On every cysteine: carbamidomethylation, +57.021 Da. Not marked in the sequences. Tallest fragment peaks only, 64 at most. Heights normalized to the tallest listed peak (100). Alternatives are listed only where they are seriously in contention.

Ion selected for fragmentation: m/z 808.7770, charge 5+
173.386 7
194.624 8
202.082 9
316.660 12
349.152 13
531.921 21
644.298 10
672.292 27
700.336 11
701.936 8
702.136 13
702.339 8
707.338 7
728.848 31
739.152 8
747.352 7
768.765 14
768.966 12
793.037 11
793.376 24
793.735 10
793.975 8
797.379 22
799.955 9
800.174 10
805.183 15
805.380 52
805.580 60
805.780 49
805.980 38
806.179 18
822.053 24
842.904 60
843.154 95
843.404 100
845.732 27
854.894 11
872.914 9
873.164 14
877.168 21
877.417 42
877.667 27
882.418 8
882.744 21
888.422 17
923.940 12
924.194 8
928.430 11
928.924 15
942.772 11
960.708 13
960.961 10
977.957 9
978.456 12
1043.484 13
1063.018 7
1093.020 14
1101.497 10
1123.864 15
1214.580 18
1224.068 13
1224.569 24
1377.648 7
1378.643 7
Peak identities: 805.580: parent-NH3⁵⁺ isotope | 805.380: parent-NH3⁵⁺ | 805.780: parent-NH3⁵⁺ 2nd isotope | 805.980: parent-NH3⁵⁺ 3rd isotope | 728.848: y13²⁺ | 672.292: b5 | 845.732: y23³⁺ | 793.376: y21³⁺ isotope | 1224.569: b21²⁺ isotope | 822.053: y22³⁺ | 797.379: y14²⁺ | 531.921: y14³⁺ | 1214.580: b10 | 888.422: y24³⁺ | 805.183: parent-H2O⁵⁺ | 928.924: y16²⁺ isotope | 1093.020: b19²⁺ | 1224.068: b21²⁺ | 349.152: b3 | 1043.484: b18²⁺ | 316.660: y5²⁺ | 978.456: y17²⁺ isotope | 700.336: y12²⁺ | 942.772: y25³⁺ | 854.894: y15²⁺ | 928.430: y16²⁺ | 793.037: y21³⁺ | 644.298: a5 | 1101.497: b9 | 202.082: b2 | 977.957: y17²⁺ | 739.152: y32⁵⁺ | 194.624: y3²⁺ | 1063.018: y19²⁺ | 1378.643: b11 isotope | 1377.648: b11
Interpretation: SNFWHPFGQLYQASHDAVVFDHGSGVYVFDEDGRR
Match probability: 99%
Not ruled out: nothing close
PTMs: none | Precursor mass error: +0.6 ppm | Matched intensity: 53% | Protein: L-lysine--8-amino-7-oxononanoate transaminase (bioK2, A0A0D8FS89) | Residues: 2-36

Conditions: Origin (species): Ferrimicrobium acidiphilum DSM 19497. Conditions of this sample: run type: fraction series; strain: DSM 19497; material: cells; fraction: basic reverse phase fraction 03. Peptides were produced with trypsin as the protease. Setup: Orbitrap Fusion, HCD.